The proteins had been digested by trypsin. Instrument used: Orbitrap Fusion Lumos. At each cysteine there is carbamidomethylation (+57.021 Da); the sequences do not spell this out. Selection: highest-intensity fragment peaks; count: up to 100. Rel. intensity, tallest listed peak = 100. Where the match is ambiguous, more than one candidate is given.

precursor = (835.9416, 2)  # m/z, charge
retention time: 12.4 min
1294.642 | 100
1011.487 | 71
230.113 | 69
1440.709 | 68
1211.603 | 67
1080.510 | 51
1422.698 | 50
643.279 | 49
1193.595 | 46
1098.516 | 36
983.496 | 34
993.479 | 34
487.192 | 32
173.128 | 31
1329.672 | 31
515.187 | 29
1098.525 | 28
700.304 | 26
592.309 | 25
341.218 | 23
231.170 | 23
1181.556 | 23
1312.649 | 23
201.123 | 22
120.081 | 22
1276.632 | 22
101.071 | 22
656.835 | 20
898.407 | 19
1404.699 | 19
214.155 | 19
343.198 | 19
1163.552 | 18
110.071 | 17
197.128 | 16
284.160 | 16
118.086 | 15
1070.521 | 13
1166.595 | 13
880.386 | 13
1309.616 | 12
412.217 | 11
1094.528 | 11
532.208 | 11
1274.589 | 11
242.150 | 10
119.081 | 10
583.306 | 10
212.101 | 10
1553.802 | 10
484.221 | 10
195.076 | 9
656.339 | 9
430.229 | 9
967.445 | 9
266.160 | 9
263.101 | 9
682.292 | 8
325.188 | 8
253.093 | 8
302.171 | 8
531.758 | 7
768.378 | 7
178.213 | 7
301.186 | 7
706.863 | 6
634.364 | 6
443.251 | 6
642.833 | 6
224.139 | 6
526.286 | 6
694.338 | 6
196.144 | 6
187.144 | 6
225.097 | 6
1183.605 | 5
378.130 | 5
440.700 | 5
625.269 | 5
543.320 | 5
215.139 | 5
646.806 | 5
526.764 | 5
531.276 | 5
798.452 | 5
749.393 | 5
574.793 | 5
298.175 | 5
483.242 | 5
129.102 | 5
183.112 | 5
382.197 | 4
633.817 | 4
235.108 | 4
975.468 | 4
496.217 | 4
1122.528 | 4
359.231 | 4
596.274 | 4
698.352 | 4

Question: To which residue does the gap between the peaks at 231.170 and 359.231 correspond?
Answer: Gap 128.061: glutamine (Q), residue mass 128.059.

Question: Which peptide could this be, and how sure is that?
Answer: FDDHKGPTISLTQIV (very high, 99%)

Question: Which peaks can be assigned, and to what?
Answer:
- 118.09: y1
- 231.17: y2
- 359.23: y3
- 263.10: b2
- 378.13: b3
- 515.19: b4
- 643.28: b5
- 700.30: b6
- 898.41: b8
- 1011.49: b9
- 1098.53: b10
- 1211.60: b11
- 1312.65: b12
- 656.84: b12²⁺
- 1440.71: b13
- 1553.80: b14
- 341.22: y3-H2O
- 443.25: y4-NH3
- 625.27: b5-H2O
- 682.29: b6-H2O
- 880.39: b8-H2O
- 440.70: b8-H2O²⁺
- 993.48: b9-H2O
- 1080.51: b10-H2O
- 1193.60: b11-H2O
- 1294.64: b12-H2O
- 1422.70: b13-H2O
- 235.11: a2
- 487.19: a4
- 983.50: a9
- 1070.52: a10
- 1183.61: a11
- 173.13: int(IS-CO)
- 183.11: int(IS-H2O)
- 187.14: int(TI-CO)
- 197.13: int(TI-H2O)
- 201.12: int(IS)
- 212.10: int(TQ-H2O)
- 214.16: int(QI-CO)
- 215.14: int(TI)
- 225.10: int(DH-CO)
- 230.11: int(TQ)
- 242.15: int(QI)
- 253.09: int(DH)
- 266.16: int(HK)
- 284.16: int(TIS-H2O)
- 302.17: int(TIS)
- 325.19: int(LTQ-H2O)
- 343.20: int(LTQ)
- 430.23: int(SLTQ)
- 496.22: int(DDHK)
- 101.07: immonium Q
- 110.07: immonium H
- 120.08: immonium F

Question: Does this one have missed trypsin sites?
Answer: 1: after K5.

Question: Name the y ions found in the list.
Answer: y1, y2 and y3.

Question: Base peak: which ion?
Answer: The peak at m/z 1294.642 is b12-H2O: the first 12 residues (FDDHKGPTISLT), charge 1+ after loss of water.

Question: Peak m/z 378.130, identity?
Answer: m/z: 378.130 | Ion: b3 | Description: the first 3 residues (FDD), charge 1+